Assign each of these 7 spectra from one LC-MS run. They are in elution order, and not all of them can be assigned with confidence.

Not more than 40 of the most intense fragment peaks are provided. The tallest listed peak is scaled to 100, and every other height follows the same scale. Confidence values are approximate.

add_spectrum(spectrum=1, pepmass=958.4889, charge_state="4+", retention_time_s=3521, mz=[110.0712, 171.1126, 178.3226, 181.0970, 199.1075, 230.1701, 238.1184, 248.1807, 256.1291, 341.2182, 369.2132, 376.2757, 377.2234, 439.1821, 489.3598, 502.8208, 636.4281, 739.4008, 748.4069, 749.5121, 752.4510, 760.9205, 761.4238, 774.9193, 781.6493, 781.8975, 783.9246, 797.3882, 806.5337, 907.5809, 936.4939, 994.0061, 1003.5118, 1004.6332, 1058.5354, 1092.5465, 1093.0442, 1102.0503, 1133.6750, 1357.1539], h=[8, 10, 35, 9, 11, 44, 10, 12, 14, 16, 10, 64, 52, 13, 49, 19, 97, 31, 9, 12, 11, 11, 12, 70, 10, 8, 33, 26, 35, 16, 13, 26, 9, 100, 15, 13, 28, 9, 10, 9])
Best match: (tmt)-Q(deam)T(ph)PEEPPK(tmt)EAPPEDQSPTAEEPTGIFLK(tmt) 90%
Modified residues: a TMT 6/10/11-plex tag on the N-terminus, deamidation on Q1, phosphorylation on T2, a TMT 6/10/11-plex tag on K8 and a TMT 6/10/11-plex tag on K28 | Calculated monoisotopic mass: 3829.9159 Da | Protein match: Myosin-binding protein C, fast-type (Mybpc2, Q5XKE0) | Neutral mass: 3829.926 Da
Fragment assignments: 1004.6332 = y7 | 636.4281 = y3 | 774.9193 = b10-H3PO4(2+) | 376.2757 = y1 | 489.3598 = y2 | 230.1701 = intact tag | 806.5337 = y5 | 739.4008 = b9-H3PO4(2+) | 994.0061 = b14-H3PO4(2+) | 797.3882 = b5-H3PO4 | 502.8208 = y7(2+) | 907.5809 = y6 | 256.1291 = internal PTG | 936.4939 = b13-H3PO4(2+) | 439.1821 = internal PPED | 749.5121 = y4 | 199.1075 = internal PT | 752.4510 = internal PPK(tmt)EA | 369.2132 = internal PTGI | 1133.6750 = y8 | 238.1184 = internal PTG-H2O | 171.1126 = internal GI | 181.0970 = internal PT-H2O

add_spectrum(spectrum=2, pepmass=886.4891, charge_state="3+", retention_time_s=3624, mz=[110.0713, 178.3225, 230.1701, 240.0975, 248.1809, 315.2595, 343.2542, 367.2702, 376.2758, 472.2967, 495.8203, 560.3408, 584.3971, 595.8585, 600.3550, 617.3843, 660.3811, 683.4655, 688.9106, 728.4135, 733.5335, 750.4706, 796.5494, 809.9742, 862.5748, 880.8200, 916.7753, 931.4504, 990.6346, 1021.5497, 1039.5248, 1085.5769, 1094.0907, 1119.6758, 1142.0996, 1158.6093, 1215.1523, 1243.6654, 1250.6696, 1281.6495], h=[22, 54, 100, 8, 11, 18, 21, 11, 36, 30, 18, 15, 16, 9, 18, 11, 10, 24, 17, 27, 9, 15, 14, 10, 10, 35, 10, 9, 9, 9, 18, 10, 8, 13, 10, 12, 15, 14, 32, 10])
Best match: (tmt)-LEQQVD(-h2o)DLEGSLEQEK(tmt)K(tmt) 45% or (tmt)-LEQQVDD(-h2o)LEGSLEQEK(tmt)K(tmt) 45%
Localization is not certain.
Neutral mass: 2656.445 Da
Fragment assignments under the best match: 230.1701 = intact tag | 376.2758 = y1 | 880.8200 = prec-NH3(3+) | 472.2967 = b2 | 728.4135 = b4 | 343.2542 = b1 | 495.8203 = y4(2+) | 600.3550 = b3 | 1039.5248 = b7 | 315.2595 = a1 | 688.9106 = y8(2+) | 560.3408 = y5(2+) | 1119.6758 = y5 | 367.2702 = y2(2+) | 1281.6495 = b9 | 809.9742 = y10(2+) | 862.5748 = y3 | 733.5335 = y2 | 990.6346 = y4

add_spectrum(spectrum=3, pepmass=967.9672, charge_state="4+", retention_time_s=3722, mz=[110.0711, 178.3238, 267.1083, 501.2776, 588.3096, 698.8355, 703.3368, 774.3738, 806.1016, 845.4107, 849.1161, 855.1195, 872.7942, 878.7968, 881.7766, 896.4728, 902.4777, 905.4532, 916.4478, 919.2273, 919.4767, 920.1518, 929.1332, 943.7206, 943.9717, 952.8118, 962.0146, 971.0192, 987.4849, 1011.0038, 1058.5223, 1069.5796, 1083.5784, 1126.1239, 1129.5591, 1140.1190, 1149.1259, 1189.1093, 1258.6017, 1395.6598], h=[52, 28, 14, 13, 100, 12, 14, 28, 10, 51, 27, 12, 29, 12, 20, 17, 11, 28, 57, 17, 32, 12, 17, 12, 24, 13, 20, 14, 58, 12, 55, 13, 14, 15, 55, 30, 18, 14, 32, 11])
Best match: (tmt)-S(ph)PLRTSLASLRSEQSNGS(ph)VLHEAAAAAADSPAGTR via the M+1 peak 20% or (tmt)-S(ph)PLRTSLASLRS(ph)EQSNGSVLHEAAAAAADSPAGTR via the M+1 peak 15% or (tmt)-S(ph)PLRTSLASLRSEQS(ph)NGSVLHEAAAAAADSPAGTR via the M+1 peak 15% or (tmt)-S(ph)PLRTSLAS(ph)LRSEQSNGSVLHEAAAAAADSPAGTR via the M+1 peak 15%
Localization is not certain.
Neutral mass: 3867.840 Da (M+1 peak)
Fragment assignments under the best match: 588.3096 = y6 | 987.4849 = y11 | 916.4478 = y10 | 1058.5223 = y12 | 1129.5591 = y13 | 110.0711 = immonium H | 845.4107 = y9 | 1258.6017 = y14 | 774.3738 = y8 | 703.3368 = y7 | 267.1083 = internal HE | 501.2776 = y5 | 1395.6598 = y15

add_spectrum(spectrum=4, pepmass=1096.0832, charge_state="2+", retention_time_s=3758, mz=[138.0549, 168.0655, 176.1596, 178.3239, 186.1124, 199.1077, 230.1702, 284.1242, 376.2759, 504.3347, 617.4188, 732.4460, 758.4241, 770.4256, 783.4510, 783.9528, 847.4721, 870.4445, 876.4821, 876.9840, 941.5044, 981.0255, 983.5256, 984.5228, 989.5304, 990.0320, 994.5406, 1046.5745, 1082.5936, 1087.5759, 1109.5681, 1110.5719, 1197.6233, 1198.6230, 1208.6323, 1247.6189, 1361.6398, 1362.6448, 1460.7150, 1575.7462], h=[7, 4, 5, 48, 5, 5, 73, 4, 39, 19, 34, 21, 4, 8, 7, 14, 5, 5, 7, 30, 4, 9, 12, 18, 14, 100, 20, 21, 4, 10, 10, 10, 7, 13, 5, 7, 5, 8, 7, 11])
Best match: (tmt)-IPEGEK(succ)VDFDDIQK(tmt) 85%
Modified residues: a TMT 6/10/11-plex tag on the N-terminus, succinylation on K6 and a TMT 6/10/11-plex tag on K14 | Calculated monoisotopic mass: 2190.1462 Da | Protein match: Troponin T, fast skeletal muscle (Tnnt3, Q9QZ47) | Neutral mass: 2190.152 Da
Fragment assignments: 230.1702 = intact tag | 376.2759 = y1 | 617.4188 = y3 | 732.4460 = y4 | 994.5406 = y6 | 504.3347 = y2 | 983.5256 = b6 | 1087.5759 = prec-NH3(2+) | 1110.5719 = y7 iso1 | 1109.5681 = y7 | 1197.6233 = b8 | 847.4721 = y5 | 1208.6323 = y8 | 284.1242 = internal PEG | 1082.5936 = b7

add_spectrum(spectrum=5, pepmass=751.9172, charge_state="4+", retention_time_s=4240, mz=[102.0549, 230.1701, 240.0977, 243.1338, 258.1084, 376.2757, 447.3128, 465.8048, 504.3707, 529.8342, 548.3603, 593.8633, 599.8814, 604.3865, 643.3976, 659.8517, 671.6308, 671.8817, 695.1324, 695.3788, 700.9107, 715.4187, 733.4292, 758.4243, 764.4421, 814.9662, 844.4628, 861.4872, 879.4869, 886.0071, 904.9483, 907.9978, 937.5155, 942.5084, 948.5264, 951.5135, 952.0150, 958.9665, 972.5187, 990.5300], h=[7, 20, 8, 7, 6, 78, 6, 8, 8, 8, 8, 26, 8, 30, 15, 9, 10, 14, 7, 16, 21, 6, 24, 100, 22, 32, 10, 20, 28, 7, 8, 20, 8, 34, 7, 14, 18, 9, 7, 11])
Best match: (tmt)-TK(tmt)LEQQVDDLEGSLEQEK(succ)K(tmt) 90%
Modified residues: a TMT 6/10/11-plex tag on the N-terminus, a TMT 6/10/11-plex tag on K2, succinylation on K18 and a TMT 6/10/11-plex tag on K19 | Calculated monoisotopic mass: 3003.6221 Da | Neutral mass: 3003.640 Da
Fragment assignments: 758.4243 = b9(2+) | 376.2757 = y1 | 942.5084 = b13-H2O(2+) | 814.9662 = b10(2+) | 604.3865 = y2 | 879.4869 = b11(2+) | 593.8633 = b6(2+) | 733.4292 = y3 | 700.9107 = b8(2+) | 230.1701 = intact tag | 907.9978 = b12(2+) | 861.4872 = y4 | 952.0150 = b13(2+) iso1 | 643.3976 = b7(2+) | 951.5135 = b13(2+) | 990.5300 = y5 | 844.4628 = y4-NH3 | 529.8342 = b5(2+) | 465.8048 = b4(2+) | 240.0977 = internal EQ-H2O | 102.0549 = immonium E | 243.1338 = internal LE | 972.5187 = y5-H2O | 258.1084 = internal EQ | 715.4187 = y3-H2O

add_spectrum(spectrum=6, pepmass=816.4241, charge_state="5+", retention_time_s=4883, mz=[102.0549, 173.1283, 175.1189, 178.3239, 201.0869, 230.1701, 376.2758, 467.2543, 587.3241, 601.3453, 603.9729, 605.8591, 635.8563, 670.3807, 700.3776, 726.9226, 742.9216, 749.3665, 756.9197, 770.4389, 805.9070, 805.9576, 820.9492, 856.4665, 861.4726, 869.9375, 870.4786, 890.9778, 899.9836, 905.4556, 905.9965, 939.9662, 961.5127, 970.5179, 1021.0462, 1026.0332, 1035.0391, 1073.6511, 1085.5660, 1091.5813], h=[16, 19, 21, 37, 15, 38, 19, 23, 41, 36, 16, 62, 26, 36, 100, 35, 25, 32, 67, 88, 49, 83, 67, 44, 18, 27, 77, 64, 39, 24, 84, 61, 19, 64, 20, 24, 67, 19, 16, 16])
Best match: (tmt)-Q(deam)IDQEK(tmt)S(ph)ELQASLEEAEASLEHEEGK(tmt)ILR 90%
Modified residues: a TMT 6/10/11-plex tag on the N-terminus, deamidation on Q1, a TMT 6/10/11-plex tag on K6, phosphorylation on S7 and a TMT 6/10/11-plex tag on K26 | Calculated monoisotopic mass: 4077.0764 Da | Protein match: Myosin-4 (Myh4, Q5SX39) | Neutral mass: 4077.084 Da
Fragment assignments: 700.3776 = b8-H3PO4(2+) | 770.4389 = y11(2+) | 905.9965 = y14(2+) | 805.9576 = y12(2+) | 870.4786 = y13(2+) | 820.9492 = b10-H3PO4(2+) | 1035.0391 = y16(2+) | 756.9197 = b9-H3PO4(2+) | 970.5179 = y15(2+) | 605.8591 = y8(2+) | 939.9662 = b12-H2O(2+) | 805.9070 = b9(2+) | 856.4665 = b11-H3PO4(2+) | 587.3241 = b3 | 899.9836 = b12-H3PO4(2+) | 230.1701 = intact tag | 601.3453 = b6(2+) | 670.3807 = y9(2+) | 726.9226 = y10(2+) | 749.3665 = b8(2+) | 869.9375 = b10(2+) | 635.8563 = b7-H3PO4(2+) | 1026.0332 = y16-H2O(2+) | 905.4556 = b11(2+) | 175.1189 = y1 | 1021.0462 = b14-H3PO4(2+) | 961.5127 = y15-H2O(2+) | 1073.6511 = y7 | 861.4726 = y13-H2O(2+) | 1085.5660 = b15-H3PO4(2+) | 1091.5813 = y17(2+) | 102.0549 = immonium E | 201.0869 = internal EA

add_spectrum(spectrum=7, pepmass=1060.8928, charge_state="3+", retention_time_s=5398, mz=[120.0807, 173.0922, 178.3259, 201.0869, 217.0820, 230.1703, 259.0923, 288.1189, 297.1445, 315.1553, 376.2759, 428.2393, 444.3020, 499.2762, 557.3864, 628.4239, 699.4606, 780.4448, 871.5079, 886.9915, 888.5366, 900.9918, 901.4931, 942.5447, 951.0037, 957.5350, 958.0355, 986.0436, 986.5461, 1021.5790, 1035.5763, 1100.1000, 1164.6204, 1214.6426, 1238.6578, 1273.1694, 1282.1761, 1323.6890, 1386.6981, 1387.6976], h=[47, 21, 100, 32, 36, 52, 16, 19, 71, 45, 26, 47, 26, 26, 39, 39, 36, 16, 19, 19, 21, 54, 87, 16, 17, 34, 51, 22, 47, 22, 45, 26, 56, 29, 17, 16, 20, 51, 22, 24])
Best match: (tmt)-TLLAAGDK(succ)DGDGK(tmt)IGVEEFSTLVAES 90%
Modified residues: a TMT 6/10/11-plex tag on the N-terminus, succinylation on K8 and a TMT 6/10/11-plex tag on K13 | Calculated monoisotopic mass: 3179.6491 Da | Protein match: Parvalbumin alpha (Pvalb, P32848) | Neutral mass: 3179.657 Da
Fragment assignments: 901.4931 = b13(2+) iso1 | 1164.6204 = b18(2+) | 900.9918 = b13(2+) | 230.1703 = intact tag | 958.0355 = b14(2+) iso1 | 1323.6890 = b21-NH3(2+) | 120.0807 = immonium F | 986.5461 = b15(2+) iso1 | 1035.5763 = b16(2+) | 628.4239 = b4 | 557.3864 = b3 | 699.4606 = b5 | 217.0820 = y2-H2O | 957.5350 = b14(2+) | 201.0869 = internal AE | 1214.6426 = b9 | 1100.1000 = b17(2+) | 444.3020 = b2 | 1387.6976 = b11 iso1 | 1386.6981 = b11 | 986.0436 = b15(2+) | 173.0922 = internal AE-CO | 871.5079 = b7 | 288.1189 = y3-H2O | 259.0923 = internal EE | 1273.1694 = b20-NH3(2+)

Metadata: Species: Mus musculus. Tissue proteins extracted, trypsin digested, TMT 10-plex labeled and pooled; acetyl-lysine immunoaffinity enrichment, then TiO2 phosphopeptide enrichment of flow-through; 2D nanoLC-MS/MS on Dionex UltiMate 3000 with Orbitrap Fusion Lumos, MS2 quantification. Conditions of this sample: strain: C57BL/6J; material: quadriceps muscle; extract: TiO2 phosphopeptide enrichment (acetyl-lysine flow-through); sex: male; mixed groups: young, aged, aged + Corylin, pooled reference. The protein sample was treated with trypsin for digestion. The peptides were measured on Orbitrap Fusion Lumos.